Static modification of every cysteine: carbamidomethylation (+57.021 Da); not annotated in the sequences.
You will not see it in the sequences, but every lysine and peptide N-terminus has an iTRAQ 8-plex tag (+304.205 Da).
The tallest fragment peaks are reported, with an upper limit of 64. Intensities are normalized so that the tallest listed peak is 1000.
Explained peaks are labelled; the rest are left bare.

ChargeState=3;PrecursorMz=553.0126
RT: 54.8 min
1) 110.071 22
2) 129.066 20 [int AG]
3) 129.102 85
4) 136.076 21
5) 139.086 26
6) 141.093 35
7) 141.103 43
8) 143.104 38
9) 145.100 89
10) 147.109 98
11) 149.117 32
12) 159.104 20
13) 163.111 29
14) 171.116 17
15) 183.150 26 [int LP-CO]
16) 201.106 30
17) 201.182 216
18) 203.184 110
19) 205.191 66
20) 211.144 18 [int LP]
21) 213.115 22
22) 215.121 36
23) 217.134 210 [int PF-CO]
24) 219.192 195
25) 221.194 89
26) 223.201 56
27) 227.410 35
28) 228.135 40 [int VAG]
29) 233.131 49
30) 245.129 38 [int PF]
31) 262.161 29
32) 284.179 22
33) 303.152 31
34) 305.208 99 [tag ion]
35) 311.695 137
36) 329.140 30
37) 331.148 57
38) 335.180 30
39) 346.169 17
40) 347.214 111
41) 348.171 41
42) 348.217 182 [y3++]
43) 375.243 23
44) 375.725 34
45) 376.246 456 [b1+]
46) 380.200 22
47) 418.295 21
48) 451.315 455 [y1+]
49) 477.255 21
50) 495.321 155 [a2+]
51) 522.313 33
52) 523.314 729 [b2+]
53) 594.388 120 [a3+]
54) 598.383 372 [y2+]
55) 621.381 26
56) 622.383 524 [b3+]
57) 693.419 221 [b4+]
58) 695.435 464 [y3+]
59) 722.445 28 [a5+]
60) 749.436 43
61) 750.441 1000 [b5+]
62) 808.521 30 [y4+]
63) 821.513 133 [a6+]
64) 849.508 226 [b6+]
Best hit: AFVAGVLPFK
Confidence: 99%
Precursor mass error: -3.9 ppm | Explained intensity: 72% | Precursor neutral mass: 1656.016 Da

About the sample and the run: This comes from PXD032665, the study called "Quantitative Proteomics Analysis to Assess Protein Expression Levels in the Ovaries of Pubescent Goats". The material is from Capra hircus. Proteins were proteolysed with trypsin. Measurements were performed with Q Exactive HF as the instrument.